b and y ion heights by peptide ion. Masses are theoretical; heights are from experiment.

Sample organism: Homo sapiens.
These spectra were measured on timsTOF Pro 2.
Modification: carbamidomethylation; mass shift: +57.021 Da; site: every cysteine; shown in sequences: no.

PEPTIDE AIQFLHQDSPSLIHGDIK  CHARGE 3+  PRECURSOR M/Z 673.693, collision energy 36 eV
x=260.197 y=52 y2
x=313.187 y=52 b3
x=432.245 y=41 y4
x=490.282 y=85 y9²⁺
x=569.288 y=59 b10²⁺
x=569.304 y=22 y5
x=612.804 y=64 b11²⁺
x=655.341 y=27 y12²⁺
x=682.388 y=31 y6
x=710.398 y=28 b6
x=723.870 y=100 y13²⁺
x=780.412 y=46 y14²⁺
x=795.472 y=38 y7
x=822.928 y=60 b15²⁺
x=838.457 y=14 b7
x=880.442 y=42 b16²⁺
x=882.504 y=42 y8
x=953.484 y=36 b8
x=979.557 y=16 y9
x=1040.516 y=6 b9
x=1137.569 y=50 b10
x=1181.616 y=6 y11
x=1224.601 y=17 b11
x=1309.675 y=25 y12
x=1450.769 y=25 b13

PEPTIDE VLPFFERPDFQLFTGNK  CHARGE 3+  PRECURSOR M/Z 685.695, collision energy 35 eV
x=310.213 y=50 b3
x=318.177 y=46 y3
x=419.225 y=15 y4
x=566.293 y=34 y5
x=661.846 y=25 y11²⁺
x=679.377 y=68 y6
x=726.367 y=38 y12²⁺
x=799.902 y=100 y13²⁺
x=807.436 y=29 y7
x=873.436 y=88 y14²⁺
x=921.962 y=76 y15²⁺
x=954.504 y=23 y8
x=978.504 y=28 y16²⁺
x=1069.531 y=12 y9
x=1166.584 y=10 y10
x=1598.796 y=5 y13

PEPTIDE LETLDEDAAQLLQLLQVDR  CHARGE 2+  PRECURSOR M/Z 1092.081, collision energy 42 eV
x=290.146 y=77 y2
x=389.214 y=57 y3
x=517.273 y=67 y4
x=572.293 y=89 b5
x=630.357 y=67 y5
x=701.335 y=25 b6
x=871.500 y=94 y7
x=887.399 y=100 b8
x=958.436 y=75 b9
x=984.584 y=35 y8
x=1086.495 y=61 b10
x=1097.668 y=65 y9
x=1199.579 y=70 b11
x=1225.726 y=73 y10

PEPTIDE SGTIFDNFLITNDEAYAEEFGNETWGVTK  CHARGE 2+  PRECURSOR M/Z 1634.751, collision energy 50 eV
x=404.250 y=30 y4
x=506.261 y=100 b5
x=621.288 y=71 b6
x=691.377 y=23 y6
x=882.399 y=54 b8
x=995.483 y=68 b9
x=1138.553 y=12 y10
x=1438.685 y=65 b13

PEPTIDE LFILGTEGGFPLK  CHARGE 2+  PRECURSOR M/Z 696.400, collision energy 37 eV
x=261.160 y=88 b2
x=357.250 y=67 y3
x=374.244 y=70 b3
x=487.328 y=55 b4
x=504.318 y=60 y4
x=544.349 y=41 b5
x=618.361 y=56 y6
x=747.404 y=31 y7
x=831.461 y=54 b8
x=848.451 y=35 y8
x=905.473 y=65 y9
x=1018.557 y=100 y10
x=1131.641 y=27 y11
x=1132.604 y=40 b11

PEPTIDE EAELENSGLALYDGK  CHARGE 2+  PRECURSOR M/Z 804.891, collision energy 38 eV
x=319.161 y=51 y3
x=330.130 y=13 b3
x=443.214 y=73 b4
x=482.225 y=100 y4
x=572.256 y=24 b5
x=595.309 y=55 y5
x=666.346 y=12 y6
x=686.299 y=26 b6
x=773.331 y=21 b7
x=779.430 y=65 y7
x=836.451 y=38 y8
x=923.483 y=47 y9
x=943.437 y=15 b9
x=1014.474 y=26 b10
x=1037.526 y=29 y10
x=1127.558 y=24 b11
x=1166.569 y=38 y11
x=1279.653 y=30 y12
x=1408.695 y=25 y13

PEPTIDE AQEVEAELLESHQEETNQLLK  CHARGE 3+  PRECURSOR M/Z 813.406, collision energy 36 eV
x=200.103 y=78 b2
x=260.197 y=56 y2
x=329.146 y=62 b3
x=428.214 y=34 b4
x=501.340 y=37 y4
x=557.257 y=32 b5
x=620.320 y=83 y10²⁺
x=628.294 y=38 b6
x=663.836 y=70 y11²⁺
x=716.430 y=20 y6
x=728.357 y=69 y12²⁺
x=757.336 y=48 b7
x=784.899 y=50 y13²⁺
x=841.441 y=97 y14²⁺
x=845.473 y=34 y7
x=870.420 y=45 b8
x=905.963 y=58 y15²⁺
x=941.481 y=48 y16²⁺
x=969.440 y=41 b17²⁺
x=974.515 y=30 y8
x=1006.003 y=70 y17²⁺
x=1055.537 y=43 y18²⁺
x=1102.574 y=42 y9
x=1112.547 y=34 b10
x=1120.058 y=100 y19²⁺
x=1239.633 y=7 y10
x=1326.665 y=9 y11
x=1681.875 y=16 y14

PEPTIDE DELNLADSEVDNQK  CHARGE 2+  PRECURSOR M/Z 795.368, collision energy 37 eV
x=245.077 y=40 b2
x=358.161 y=57 b3
x=389.214 y=91 y3
x=472.204 y=55 b4
x=504.241 y=36 y4
x=585.288 y=84 b5
x=603.310 y=46 y5
x=656.325 y=57 b6
x=732.352 y=48 y6
x=819.384 y=15 y7
x=934.411 y=17 y8
x=1005.448 y=100 y9
x=1118.532 y=35 y10
x=1232.575 y=30 y11
x=1345.659 y=30 y12

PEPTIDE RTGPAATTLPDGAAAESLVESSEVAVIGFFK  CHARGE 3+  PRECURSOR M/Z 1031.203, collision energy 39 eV
x=498.271 y=83 y4
x=611.355 y=22 y5
x=640.833 y=56 b14²⁺
x=676.352 y=90 b15²⁺
x=706.377 y=55 y13²⁺
x=710.424 y=71 y6
x=756.400 y=45 b8
x=781.461 y=79 y7
x=784.389 y=79 b17²⁺
x=840.931 y=31 b18²⁺
x=869.484 y=69 b9
x=880.529 y=45 y8
x=890.465 y=43 b19²⁺
x=954.987 y=79 b20²⁺
x=998.503 y=31 b21²⁺
x=1009.572 y=62 y9
x=1096.604 y=7 y10
x=1106.540 y=31 b23²⁺
x=1156.074 y=30 b24²⁺
x=1183.636 y=38 y11
x=1191.593 y=45 b25²⁺
x=1241.127 y=57 b26²⁺
x=1280.659 y=59 b14
x=1297.669 y=100 b27²⁺
x=1312.678 y=41 y12
x=1411.747 y=54 y13
x=1524.831 y=26 y14
x=1567.771 y=29 b17

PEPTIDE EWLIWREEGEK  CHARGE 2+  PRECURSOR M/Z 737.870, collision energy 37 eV
x=316.129 y=62 b2
x=429.213 y=36 b3
x=542.297 y=84 b4
x=728.377 y=37 b5
x=933.442 y=100 y7
x=1046.526 y=42 y8
x=1142.563 y=6 b8
x=1159.611 y=41 y9